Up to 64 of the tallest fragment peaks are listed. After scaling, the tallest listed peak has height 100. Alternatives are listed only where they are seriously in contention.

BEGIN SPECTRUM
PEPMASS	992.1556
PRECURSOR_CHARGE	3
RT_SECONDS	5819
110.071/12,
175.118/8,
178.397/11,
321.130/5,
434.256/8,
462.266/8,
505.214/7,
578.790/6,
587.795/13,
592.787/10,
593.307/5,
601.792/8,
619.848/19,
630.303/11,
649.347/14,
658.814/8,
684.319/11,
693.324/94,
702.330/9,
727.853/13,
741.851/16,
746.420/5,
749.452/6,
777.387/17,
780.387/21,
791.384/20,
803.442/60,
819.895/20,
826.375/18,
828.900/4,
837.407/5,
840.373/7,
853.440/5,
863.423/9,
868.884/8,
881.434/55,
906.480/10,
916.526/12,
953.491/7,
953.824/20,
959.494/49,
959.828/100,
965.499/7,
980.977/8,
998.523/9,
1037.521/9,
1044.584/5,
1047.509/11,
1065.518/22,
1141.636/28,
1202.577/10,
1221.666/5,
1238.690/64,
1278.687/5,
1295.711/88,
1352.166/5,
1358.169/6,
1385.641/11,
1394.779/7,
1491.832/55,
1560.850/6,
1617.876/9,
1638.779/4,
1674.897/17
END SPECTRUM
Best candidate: [TMTpro]-ESQMTPSHGGS[Phospho]PVGPPQLPIMSSLR (0.99)
Molecular formula: C118[13C]7H206N33[15N]2O42PS2
Precursor error: +1.2 ppm
Share of listed intensity explained: 85%
Bonds covered: 19 of 24
Source protein: Peregrin (BRPF1, P55201)
Position in protein: 916-940
Precursor neutral mass: 2973.445 Da
Residues whose order the peaks leave open: S2-Q3, P6-S7, P19-I20, S22-L24
Labelled peaks: prec-H3PO4+++ isotope 959.828 | b11-H3PO4++ 693.324 | y12 1295.711 | y11 1238.690 | y7 803.442 | y14 1491.832 | b5 881.434 | prec-H3PO4+++ 959.494 | y10 1141.636 | b7 1065.518 | b4 780.387 | b14-H3PO4++ 819.895 | b13-H3PO4++ 791.384 | y11++ 619.848 | y17-H3PO4 1674.897 | b12-H3PO4++ 741.851 | b3 649.347 | imm H 110.071 | y8 916.526 | b11-H3PO4 1385.641 | y20++ 1047.509 | b9++ 630.303 | b8 1202.577 | b8-H2O++ 592.787 | y18-H3PO4++ 906.480 | b18-H3PO4++ 1037.521 | b5-H2O 863.423 | y16-H3PO4 1617.876 | y20-H3PO4++ 998.523 | b10++ 658.814 | b1 434.256 | y1 175.118 | b8++ 601.792 | y4 462.266 | b17-H3PO4++ 980.977 | b14++ 868.884 | b13++ 840.373 | y13 1394.779 | y15-H3PO4 1560.850 | y5 593.307 | y14++ 746.420 | y12-NH3 1278.687 | y11-NH3 1221.666 | y9 1044.584 | a5 853.440 | b14-H3PO4 1638.779

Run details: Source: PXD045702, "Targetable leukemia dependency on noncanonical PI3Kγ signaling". In terms of species, the sample is from Homo sapiens. Conditions of this sample: extract: phosphopeptide enrichment (Fe-NTA). Proteolytic enzyme: trypsin. Instrument: Orbitrap Fusion Lumos, HCD.